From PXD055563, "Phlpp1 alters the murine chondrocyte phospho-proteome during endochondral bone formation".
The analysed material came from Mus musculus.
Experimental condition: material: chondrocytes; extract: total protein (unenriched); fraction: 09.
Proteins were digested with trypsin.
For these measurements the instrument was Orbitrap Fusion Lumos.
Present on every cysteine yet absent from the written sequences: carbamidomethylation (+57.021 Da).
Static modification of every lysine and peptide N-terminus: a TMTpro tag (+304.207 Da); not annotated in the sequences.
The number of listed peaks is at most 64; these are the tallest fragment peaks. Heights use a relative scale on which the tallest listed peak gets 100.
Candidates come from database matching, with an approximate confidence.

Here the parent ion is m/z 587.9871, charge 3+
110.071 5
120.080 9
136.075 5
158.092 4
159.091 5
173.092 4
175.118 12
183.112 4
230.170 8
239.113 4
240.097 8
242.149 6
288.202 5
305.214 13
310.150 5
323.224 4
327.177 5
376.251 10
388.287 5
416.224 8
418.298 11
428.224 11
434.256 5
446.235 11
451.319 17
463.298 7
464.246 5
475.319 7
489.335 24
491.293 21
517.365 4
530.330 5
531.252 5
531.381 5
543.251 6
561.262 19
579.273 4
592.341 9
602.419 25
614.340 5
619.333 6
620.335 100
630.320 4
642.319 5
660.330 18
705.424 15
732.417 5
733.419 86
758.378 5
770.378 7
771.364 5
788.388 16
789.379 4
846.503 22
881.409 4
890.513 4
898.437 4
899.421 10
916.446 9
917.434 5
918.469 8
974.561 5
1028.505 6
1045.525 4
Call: no peptide assigned